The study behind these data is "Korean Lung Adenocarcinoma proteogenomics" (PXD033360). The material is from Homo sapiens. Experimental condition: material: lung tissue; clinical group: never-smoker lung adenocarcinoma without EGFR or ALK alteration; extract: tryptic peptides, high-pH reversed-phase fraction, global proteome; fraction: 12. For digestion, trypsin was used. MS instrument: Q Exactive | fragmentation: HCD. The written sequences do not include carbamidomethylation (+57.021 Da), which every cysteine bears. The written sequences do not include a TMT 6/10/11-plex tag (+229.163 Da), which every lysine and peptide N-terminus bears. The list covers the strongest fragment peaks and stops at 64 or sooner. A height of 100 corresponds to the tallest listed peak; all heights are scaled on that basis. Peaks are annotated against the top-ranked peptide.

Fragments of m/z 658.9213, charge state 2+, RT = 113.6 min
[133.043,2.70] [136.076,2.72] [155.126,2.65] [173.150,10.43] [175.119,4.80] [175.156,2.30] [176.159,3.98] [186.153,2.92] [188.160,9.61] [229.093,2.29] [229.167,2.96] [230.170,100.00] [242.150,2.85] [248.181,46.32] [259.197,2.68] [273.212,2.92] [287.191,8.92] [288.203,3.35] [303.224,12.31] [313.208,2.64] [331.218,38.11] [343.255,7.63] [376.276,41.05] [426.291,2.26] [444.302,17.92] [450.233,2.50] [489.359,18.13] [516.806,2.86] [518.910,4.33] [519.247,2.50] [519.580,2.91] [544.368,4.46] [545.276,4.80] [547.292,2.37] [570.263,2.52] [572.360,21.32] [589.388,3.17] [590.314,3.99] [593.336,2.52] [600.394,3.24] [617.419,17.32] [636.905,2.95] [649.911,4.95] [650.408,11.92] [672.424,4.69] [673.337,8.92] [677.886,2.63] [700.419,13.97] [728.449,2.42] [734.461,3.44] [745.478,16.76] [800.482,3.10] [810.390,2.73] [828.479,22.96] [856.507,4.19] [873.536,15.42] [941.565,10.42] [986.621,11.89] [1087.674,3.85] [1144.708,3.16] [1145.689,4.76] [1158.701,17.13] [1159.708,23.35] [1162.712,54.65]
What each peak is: intact tag (230.170) | LQ internal (242.150) | a1 (303.224) | b1 (331.218) | y1 (376.276) | b2-H2O (426.291) | b2 (444.302) | y2 (489.359) | a3 (544.368) | b3 (572.360) | y3-NH3 (600.394) | y3 (617.419) | p-H2O²⁺ (649.911) | p-NH3²⁺ (650.408) | a4 (672.424) | b4 (700.419) | y4-NH3 (728.449) | y4 (745.478) | a5 (800.482) | b5 (828.479) | y5-NH3 (856.507) | y5 (873.536) | b6 (941.565) | y6 (986.621)
Proposed sequence: TLQQQLK [0.99]
Modifications: only the fixed ones
Chemical formula: C53[13C]8H107N13[15N]2O16
Bond coverage: 6 of 6
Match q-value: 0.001
Species: Homo sapiens
Cleavage: one end was not made by the enzyme
Order not shown by the fragments: none